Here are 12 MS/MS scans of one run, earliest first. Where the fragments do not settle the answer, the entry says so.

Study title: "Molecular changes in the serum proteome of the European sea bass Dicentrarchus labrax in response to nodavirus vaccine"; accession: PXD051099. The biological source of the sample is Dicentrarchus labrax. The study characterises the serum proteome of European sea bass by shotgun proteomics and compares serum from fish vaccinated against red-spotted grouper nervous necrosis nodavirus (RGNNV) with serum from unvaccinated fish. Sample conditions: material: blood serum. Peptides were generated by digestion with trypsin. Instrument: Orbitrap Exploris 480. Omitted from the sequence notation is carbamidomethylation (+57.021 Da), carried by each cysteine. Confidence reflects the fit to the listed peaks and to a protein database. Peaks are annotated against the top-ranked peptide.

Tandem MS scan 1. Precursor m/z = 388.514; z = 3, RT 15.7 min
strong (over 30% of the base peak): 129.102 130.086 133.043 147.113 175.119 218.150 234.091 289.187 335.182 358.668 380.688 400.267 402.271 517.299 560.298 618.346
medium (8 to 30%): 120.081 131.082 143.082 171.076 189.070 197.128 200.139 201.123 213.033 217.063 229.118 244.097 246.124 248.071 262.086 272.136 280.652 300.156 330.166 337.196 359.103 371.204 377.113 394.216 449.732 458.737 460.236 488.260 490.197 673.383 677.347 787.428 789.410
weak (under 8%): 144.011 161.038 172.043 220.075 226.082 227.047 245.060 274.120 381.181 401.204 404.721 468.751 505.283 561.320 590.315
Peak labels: 133.043 imm. C(cam); 175.119 y1; 220.075 a2; 248.071 b2; 272.136 y4-NH3++; 280.652 y4++; 337.196 y5++; 359.103 b3-H2O; 377.113 b3; 394.216 y6++; 400.267 y3; 449.732 y7-H2O++; 458.737 y7++; 560.298 y4; 673.383 y5; 787.428 y6
Putative IDs:
- SCENLCPKR - 0.99
Cleavages seen: 6 of 8
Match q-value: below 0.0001
Precursor neutral mass: 1162.520 Da
Stretches of unproven order: S1-C2, P7-K8

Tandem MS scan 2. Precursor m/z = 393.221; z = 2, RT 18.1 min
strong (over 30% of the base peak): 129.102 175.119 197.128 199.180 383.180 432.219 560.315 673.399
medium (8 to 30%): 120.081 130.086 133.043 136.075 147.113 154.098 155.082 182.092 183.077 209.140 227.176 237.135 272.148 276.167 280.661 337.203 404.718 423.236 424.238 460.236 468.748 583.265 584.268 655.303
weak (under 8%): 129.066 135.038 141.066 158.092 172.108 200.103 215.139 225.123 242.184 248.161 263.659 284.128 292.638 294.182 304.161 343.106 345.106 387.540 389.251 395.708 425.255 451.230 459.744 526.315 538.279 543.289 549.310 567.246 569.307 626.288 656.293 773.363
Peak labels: 129.102 y1-H2O; 130.086 y1-NH3; 147.113 y1; 209.140 a2; 237.135 b2; 248.161 y2; 538.279 b5; 549.310 y5
Putative IDs:
- HVMGITK - 0.80
Precursor neutral mass: 784.427 Da

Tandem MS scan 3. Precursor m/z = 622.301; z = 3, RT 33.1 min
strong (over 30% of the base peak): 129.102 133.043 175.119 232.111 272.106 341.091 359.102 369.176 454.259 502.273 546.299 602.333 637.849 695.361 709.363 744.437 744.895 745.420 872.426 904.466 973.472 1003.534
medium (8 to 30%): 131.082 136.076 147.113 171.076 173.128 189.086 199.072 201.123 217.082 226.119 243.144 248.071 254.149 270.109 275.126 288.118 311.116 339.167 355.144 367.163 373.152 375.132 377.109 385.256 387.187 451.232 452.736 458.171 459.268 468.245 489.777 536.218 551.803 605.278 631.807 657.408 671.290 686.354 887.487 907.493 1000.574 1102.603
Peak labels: 133.043 imm. C(cam); 173.128 internal TV-CO; 175.119 y1; 189.086 a2; 199.072 b2-H2O; 201.123 internal TV; 217.082 b2; 248.071 internal SC; 270.109 internal DAT-H2O; 288.118 internal DAT; 359.102 b3-H2O; 375.132 internal CVD; 377.109 b3; 385.256 y3; 387.187 internal VDAT; 452.736 y8++; 458.171 b4-H2O; 502.273 y9++; 551.803 y10++; 602.333 y11++; 637.849 y12++; 657.408 y6; 686.354 y13-H2O++; 695.361 y13++; 744.437 y7; 744.895 y14++; 904.466 y8; 1003.534 y9; 1102.603 y10
Putative IDs:
- ESCVDATVVCSGSKPIR - 0.99
Cleavages seen: 12 of 16
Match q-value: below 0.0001
Precursor neutral mass: 1863.881 Da
Stretches of unproven order: E1-S2, G12-K14, P15-I16

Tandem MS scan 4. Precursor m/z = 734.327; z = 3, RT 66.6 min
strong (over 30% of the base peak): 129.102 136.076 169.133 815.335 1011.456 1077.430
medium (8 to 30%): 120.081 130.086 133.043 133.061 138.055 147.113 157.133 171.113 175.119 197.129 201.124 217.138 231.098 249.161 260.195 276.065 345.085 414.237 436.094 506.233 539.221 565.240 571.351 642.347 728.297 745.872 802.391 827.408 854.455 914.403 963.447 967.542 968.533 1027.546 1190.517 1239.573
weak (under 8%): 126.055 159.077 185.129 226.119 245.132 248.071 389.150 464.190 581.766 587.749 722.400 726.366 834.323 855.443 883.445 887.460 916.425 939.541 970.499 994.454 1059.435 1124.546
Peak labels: 133.043 imm. C(cam); 136.076 imm. Y; 169.133 internal PV-CO; 171.113 internal GI; 175.119 y1; 197.129 internal PV; 248.071 a2; 276.065 b2; 389.150 internal CLD; 414.237 internal DGIK; 436.094 b3; 464.190 y3; 506.233 y8++; 539.221 b9++; 565.240 y4; 728.297 y5; 815.335 y6; 883.445 y15++; 914.403 y7; 963.447 y16++; 1011.456 y8; 1059.435 b9-H2O; 1077.430 b9; 1124.546 y9; 1190.517 b10; 1239.573 y10
Putative IDs:
- DCCLDGIKDIPVSYTCER - 0.99
Cleavages seen: 11 of 17
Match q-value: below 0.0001
Precursor neutral mass: 2199.959 Da
Stretches of unproven order: D1-C2, L4-K8, C16-E17

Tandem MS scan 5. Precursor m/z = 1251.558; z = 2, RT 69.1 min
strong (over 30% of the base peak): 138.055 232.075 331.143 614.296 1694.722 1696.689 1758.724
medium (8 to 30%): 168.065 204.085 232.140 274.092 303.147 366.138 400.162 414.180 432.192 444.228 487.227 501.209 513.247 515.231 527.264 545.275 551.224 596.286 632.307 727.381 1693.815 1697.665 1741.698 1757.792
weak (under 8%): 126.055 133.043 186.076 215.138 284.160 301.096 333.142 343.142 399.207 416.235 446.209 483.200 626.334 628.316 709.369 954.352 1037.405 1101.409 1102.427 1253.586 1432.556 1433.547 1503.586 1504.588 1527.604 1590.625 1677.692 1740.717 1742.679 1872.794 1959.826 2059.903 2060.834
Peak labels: 133.043 a1; 232.075 b2; 232.140 y2; 303.147 a3; 331.143 b3; 416.235 a4; 444.228 b4; 487.227 y5-CH4SO; 527.264 b5-H2O; 545.275 b5; 551.224 y5; 614.296 b6-H2O; 632.307 b6; 727.381 b7-H2O
Putative IDs:
- CAVITSIPASATTEFQCNGM[Oxidation]DGR - 0.90
Cleavages seen: 7 of 22
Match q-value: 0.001
Precursor neutral mass: 2501.101 Da
Stretches of unproven order: C1-A2, I7-N18, G19-D21, G22-R23

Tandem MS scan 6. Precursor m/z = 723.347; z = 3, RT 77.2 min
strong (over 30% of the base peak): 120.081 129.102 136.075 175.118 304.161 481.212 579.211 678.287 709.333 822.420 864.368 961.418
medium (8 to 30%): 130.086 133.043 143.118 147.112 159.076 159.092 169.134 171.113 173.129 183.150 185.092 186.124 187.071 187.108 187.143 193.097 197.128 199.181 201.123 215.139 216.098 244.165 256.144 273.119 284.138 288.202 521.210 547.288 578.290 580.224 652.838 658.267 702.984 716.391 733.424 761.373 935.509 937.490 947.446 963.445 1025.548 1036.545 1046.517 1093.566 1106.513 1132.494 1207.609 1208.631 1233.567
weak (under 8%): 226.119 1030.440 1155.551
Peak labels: 120.081 imm. F; 133.043 imm. C(cam); 159.076 internal TG; 159.092 imm. W; 175.118 y1; 187.143 internal LT-CO; 197.128 internal LT-H2O; 215.139 internal LT; 256.144 internal PW-CO; 273.119 internal TGN; 284.138 internal PW; 304.161 y2; 481.212 y7++; 547.288 b10++; 578.290 b5; 579.211 y4; 652.838 b12++; 658.267 internal PWVCD; 678.287 y5; 709.333 b6; 822.420 b7; 864.368 y6; 935.509 b8; 961.418 y7; 1036.545 b9; 1093.566 b10; 1132.494 y9; 1207.609 b11
Putative IDs:
- KSSFQMILTGNPWVCDER - 0.99
Cleavages seen: 12 of 17
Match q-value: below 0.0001
Precursor neutral mass: 2167.019 Da
Stretches of unproven order: K1-Q5, C15-D16

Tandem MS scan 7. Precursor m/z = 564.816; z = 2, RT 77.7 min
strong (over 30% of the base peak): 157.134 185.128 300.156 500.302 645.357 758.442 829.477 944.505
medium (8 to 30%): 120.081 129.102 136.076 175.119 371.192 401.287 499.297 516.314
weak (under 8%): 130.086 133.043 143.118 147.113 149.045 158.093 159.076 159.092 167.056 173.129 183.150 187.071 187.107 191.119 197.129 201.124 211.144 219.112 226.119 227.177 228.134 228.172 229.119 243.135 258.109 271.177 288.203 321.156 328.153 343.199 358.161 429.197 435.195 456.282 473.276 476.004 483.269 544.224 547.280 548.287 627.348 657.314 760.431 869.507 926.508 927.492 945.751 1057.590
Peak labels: 157.134 a2; 158.093 y1-NH3; 159.076 internal DA-CO; 175.119 y1; 185.128 b2; 187.071 internal DA; 201.124 internal LD-CO; 227.177 internal II; 229.119 internal LD; 243.135 internal IE; 271.177 y2-NH3; 288.203 y2; 300.156 b3; 343.199 a4; 358.161 internal IED; 371.192 b4; 401.287 y3; 429.197 internal DAIE; 516.314 y4; 627.348 y5-H2O; 645.357 y5; 758.442 y6; 829.477 y7; 944.505 y8; 1057.590 y9
Putative IDs:
- ALDAIEDIIR - 0.99
Cleavages seen: 9 of 9
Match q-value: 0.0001
Precursor neutral mass: 1127.617 Da
Stretches of unproven order: none

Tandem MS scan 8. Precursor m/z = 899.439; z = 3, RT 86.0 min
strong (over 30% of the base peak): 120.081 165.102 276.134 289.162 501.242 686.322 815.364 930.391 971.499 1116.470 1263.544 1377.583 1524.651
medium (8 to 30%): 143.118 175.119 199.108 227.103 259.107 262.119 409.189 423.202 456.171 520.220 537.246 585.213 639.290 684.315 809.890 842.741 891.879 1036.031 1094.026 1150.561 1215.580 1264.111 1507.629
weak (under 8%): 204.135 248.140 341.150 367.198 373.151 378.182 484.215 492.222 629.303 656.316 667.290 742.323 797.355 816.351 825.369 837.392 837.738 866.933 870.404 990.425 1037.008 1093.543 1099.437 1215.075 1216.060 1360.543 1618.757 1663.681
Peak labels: 120.081 imm. F; 143.118 a2; 204.135 y2; 367.198 y3; 742.323 y6; 809.890 y13++; 842.741 y21+++; 971.499 y16++; 990.425 y8; 1036.031 y17++; 1093.543 y18++; 1150.561 y19++; 1215.075 y20++; 1215.580 y20++ iso1; 1618.757 y13
Putative IDs:
- GLPENDEPILPDRFLTFSCQYGK - 0.90
Cleavages seen: 11 of 22
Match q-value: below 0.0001
Precursor neutral mass: 2695.295 Da
Stretches of unproven order: G1-L2, P8-L10, P11-L15, T16-F17, S18-Q20, G22-K23
Likely also present: FQFNFWDEGQPDNR (2+, m/z 900.39): 175.119 y1; 276.134 b2; 289.162 y2; 423.202 b3; 501.242 y4; 537.246 b4; 629.303 y5; 684.315 b5; 686.322 y6; 815.364 y7; 930.391 y8; 1116.470 y9; 1263.544 y10; 1377.583 y11; 1524.651 y12

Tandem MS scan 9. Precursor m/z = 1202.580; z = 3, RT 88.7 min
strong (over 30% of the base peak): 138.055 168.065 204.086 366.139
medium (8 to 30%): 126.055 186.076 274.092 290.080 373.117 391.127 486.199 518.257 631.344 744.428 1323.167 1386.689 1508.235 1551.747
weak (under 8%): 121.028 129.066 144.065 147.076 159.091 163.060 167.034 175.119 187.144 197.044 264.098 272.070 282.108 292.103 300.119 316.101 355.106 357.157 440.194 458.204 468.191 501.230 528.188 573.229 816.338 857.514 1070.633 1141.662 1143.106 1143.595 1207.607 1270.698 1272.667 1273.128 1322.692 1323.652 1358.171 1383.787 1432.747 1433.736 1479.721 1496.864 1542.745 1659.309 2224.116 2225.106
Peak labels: 159.091 imm. W; 272.070 b2-H2O; 290.080 b2; 373.117 b3-H2O; 391.127 b3; 486.199 b4-H2O; 501.230 y4-NH3; 518.257 y4; 573.229 b5-H2O; 631.344 y5; 744.428 y6; 816.338 b7-H2O; 857.514 y7; 1070.633 y9; 1141.662 y10; 1143.106 y20++; 1207.607 y21++; 1270.698 y11; 1358.171 y24++; 1383.787 y12; 1386.689 y25++; 1479.721 y26++; 1496.864 y13; 1508.235 y27++; 1542.745 y28-H2O++; 1551.747 y28++
Putative IDs:
- ECTISGWGATEESEYGTNHLLEANVLLINQEK - 0.90
Cleavages seen: 18 of 31
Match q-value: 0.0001
Precursor neutral mass: 3604.718 Da
Stretches of unproven order: E1-C2, A9-E11, S13-H19, N24-V25, N29-K32

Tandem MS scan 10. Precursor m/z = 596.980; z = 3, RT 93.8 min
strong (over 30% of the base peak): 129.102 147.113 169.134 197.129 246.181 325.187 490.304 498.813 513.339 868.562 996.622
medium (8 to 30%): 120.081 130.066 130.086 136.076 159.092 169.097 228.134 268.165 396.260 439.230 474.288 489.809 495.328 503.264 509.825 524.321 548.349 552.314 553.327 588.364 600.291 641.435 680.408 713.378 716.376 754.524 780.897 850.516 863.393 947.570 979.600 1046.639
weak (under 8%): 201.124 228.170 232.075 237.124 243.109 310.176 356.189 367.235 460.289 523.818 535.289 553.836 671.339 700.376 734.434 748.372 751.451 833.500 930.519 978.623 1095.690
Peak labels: 129.102 y1-H2O; 130.086 y1-NH3; 147.113 y1; 201.124 a2; 503.264 y4; 700.376 b6; 748.372 y7; 780.897 y14++; 863.393 y8
Putative IDs:
- EVIMQVLLDSASPMQK - 0.90
Cleavages seen: 6 of 15
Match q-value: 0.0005
Precursor neutral mass: 1787.918 Da
Stretches of unproven order: E1-V2, I3-V6, S10-S12, P13-Q15

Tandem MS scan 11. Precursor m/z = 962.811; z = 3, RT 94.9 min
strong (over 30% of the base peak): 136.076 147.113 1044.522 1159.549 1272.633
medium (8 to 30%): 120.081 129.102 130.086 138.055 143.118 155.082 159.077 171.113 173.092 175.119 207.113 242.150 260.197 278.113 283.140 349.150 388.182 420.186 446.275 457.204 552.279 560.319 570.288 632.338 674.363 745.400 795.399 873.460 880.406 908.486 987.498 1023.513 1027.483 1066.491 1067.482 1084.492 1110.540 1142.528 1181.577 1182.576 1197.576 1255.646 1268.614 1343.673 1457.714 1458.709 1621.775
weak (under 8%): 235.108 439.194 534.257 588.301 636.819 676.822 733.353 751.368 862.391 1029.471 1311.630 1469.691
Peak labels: 136.076 imm. Y; 143.118 a2; 171.113 b2; 175.119 y1; 242.150 b3; 632.338 y5; 795.399 y6; 908.486 y7; 1023.513 y8; 1110.540 y9; 1181.577 y10; 1182.576 y21-NH3++; 1272.633 y22++
Putative IDs:
- AVATYALTLHDVYSAEASDLYNTLER - 0.90
Cleavages seen: 10 of 25
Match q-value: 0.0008
Precursor neutral mass: 2885.411 Da
Stretches of unproven order: A1-V2, Y5-E16, N22-E25
Likely also present: ATQSSLYEFGIAYNAIDGNQANNWIK (3+, m/z 963.47): 147.113 y1; 173.092 b2; 260.197 y2; 388.182 b4; 446.275 y3; 560.319 y4; 588.301 b6; 674.363 y5; 745.400 y6; 873.460 y7; 880.406 b8; 987.498 y8; 1044.522 y9; 1084.492 b10; 1159.549 y10; 1197.576 b11; 1268.614 b12; 1343.673 y12; 1457.714 y13

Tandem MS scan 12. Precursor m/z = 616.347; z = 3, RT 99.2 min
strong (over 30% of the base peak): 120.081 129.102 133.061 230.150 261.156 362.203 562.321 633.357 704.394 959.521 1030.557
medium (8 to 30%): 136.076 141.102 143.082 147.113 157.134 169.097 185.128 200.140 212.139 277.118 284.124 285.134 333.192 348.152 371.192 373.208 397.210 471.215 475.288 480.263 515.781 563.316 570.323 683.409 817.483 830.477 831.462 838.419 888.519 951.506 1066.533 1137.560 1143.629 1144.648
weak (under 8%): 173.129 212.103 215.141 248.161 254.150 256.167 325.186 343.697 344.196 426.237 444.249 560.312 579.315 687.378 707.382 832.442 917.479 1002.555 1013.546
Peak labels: 120.081 imm. F; 133.061 y1; 143.082 internal AA; 157.134 internal AI-CO; 185.128 internal AI; 200.140 b2; 212.139 b4-H2O++; 215.141 internal IT; 230.150 internal TK; 256.167 internal AIA; 261.156 y2; 277.118 internal FE; 343.697 y7-H2O++; 344.196 y3-H2O; 362.203 y3; 371.192 internal LQE; 373.208 internal ASIT; 475.288 y4; 480.263 b8++; 515.781 b9++; 562.321 y5; 563.316 b10-H2O++; 570.323 b5; 633.357 y6; 683.409 b6; 704.394 y7; 817.483 y8; 830.477 b7; 888.519 y9; 959.521 b8; 1002.555 a9; 1030.557 b9
Putative IDs:
- AKLQEIFEAIAASITKN - 0.99
Cleavages seen: 13 of 16
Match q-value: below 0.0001
Precursor neutral mass: 1846.019 Da
Stretches of unproven order: A1-K2, L3-E5